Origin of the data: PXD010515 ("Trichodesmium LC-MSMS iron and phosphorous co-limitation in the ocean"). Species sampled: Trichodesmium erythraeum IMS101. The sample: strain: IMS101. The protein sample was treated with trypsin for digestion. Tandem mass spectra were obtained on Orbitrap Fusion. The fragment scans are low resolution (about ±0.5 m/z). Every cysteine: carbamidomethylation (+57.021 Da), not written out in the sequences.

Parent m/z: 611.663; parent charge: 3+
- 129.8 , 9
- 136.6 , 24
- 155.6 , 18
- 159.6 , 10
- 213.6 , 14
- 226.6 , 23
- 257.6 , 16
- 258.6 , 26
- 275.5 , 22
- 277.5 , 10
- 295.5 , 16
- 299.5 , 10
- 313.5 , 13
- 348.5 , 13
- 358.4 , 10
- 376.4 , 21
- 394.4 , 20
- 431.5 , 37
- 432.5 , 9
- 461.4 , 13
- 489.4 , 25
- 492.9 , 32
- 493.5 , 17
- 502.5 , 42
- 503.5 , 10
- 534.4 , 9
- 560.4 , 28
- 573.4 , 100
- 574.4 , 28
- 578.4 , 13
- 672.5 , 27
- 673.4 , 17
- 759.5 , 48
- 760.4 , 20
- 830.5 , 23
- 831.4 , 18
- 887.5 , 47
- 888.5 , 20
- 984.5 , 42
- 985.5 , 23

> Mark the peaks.
y6	573.4
y8	759.5
y10	887.5
y5 or b10++	502.5
y11	984.5
y4	431.5
y11++	492.9
y6 M+1	574.4
b5-H2O	560.4
y7	672.5
b4-H2O	489.4
y9	830.5
y11 M+1	985.5
b3	394.4
y10 M+1	888.5
y8 M+1	760.4
b5	578.4
y4 M+1	432.5
y12-H2O++	534.4

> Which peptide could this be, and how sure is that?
{"ETYLALGTPGASVAAGVQK": "99%"}

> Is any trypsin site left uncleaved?
No site was missed.

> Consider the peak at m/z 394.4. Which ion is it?
The signal at m/z 394.4 corresponds to b3, namely the first 3 residues (ETY), charge 1+.